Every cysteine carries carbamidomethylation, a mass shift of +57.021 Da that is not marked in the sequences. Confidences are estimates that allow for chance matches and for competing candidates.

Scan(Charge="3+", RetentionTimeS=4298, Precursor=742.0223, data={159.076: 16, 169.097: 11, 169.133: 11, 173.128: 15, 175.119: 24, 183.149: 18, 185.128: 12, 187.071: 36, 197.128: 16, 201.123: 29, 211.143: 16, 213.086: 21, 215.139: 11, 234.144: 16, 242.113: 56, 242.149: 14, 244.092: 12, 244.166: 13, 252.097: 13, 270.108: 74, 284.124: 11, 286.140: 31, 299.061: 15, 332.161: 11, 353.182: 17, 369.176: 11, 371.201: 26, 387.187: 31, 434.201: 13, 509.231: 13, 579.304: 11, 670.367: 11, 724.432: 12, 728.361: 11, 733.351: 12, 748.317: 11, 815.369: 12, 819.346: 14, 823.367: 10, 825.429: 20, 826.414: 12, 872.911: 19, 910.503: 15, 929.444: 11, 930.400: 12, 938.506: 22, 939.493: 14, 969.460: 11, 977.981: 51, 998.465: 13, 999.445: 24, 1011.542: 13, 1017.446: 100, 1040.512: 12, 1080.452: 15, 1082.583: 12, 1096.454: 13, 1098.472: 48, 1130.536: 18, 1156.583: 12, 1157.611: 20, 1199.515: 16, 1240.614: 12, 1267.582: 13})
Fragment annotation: 234.144 y2 | 371.201 y3 | 748.317 y6 | 819.346 y7 | 1017.446 y9 | 509.231 y9²⁺ | 1130.536 y10 | 1267.582 y11 | 823.367 y14²⁺ | 872.911 y15²⁺ | 929.444 y16²⁺ | 977.981 y17²⁺ | 270.108 b2 | 579.304 b5 | 999.445 y9-H2O | 969.460 y17-NH3²⁺ | 252.097 b2-H2O | 242.113 a2
Rank 1: [+26.0157]-ENPLVNYTHLPTAMMDHSK (prob. 85%)
Mods: an acetaldehyde adduct on the N-terminus; Intensity explained: 39%; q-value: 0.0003; Protein match: Sulfotransferase 1B1 (Sult1b1, Q9QWG7); Protein positions: 235-253; Species: Mus musculus; Observed mass: 2223.045 Da; Stretches of unproven order: E1-N2, N6-T8, P11-T12, M14-D16, S18-K19

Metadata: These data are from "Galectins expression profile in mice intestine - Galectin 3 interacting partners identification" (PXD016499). Sample organism: Mus musculus. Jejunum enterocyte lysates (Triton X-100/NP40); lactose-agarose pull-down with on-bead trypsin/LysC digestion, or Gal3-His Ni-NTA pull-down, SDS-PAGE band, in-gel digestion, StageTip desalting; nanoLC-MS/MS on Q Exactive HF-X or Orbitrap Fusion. Recorded for this sample: strain: C57BL/6; material: jejunum enterocytes. Proteins were cut into peptides with trypsin. Fragmentation was carried out by HCD.